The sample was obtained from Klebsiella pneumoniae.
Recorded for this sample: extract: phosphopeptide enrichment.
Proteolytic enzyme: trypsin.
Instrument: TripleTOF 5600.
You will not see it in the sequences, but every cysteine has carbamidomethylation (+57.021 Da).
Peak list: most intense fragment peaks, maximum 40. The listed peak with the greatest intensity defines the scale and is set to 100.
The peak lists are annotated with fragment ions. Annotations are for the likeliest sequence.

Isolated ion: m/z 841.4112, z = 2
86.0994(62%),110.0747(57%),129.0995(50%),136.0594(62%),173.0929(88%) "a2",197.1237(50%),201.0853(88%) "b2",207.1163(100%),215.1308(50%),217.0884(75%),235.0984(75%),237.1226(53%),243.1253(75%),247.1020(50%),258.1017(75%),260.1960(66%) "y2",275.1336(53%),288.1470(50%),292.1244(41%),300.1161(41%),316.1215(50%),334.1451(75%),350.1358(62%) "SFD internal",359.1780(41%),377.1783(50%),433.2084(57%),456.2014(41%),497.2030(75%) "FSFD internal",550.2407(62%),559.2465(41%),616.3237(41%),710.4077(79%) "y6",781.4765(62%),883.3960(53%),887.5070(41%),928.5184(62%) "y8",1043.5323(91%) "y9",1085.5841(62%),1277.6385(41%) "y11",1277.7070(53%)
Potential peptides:
1. AEGFSFDFAYTSVLK: fairly confident, 90%
Modifications: none; Formula: C80H112N16O24; Monoisotopic mass: 1680.8035 Da; Intensity explained: 27%; Bond coverage: 6 of 14; From protein: 2,3-bisphosphoglycerate-dependent phosphoglycerate mutase (gpmA, A6T6I3); Location: 47-61; Protein's organism: Klebsiella pneumoniae; Observed mass: 1680.808 Da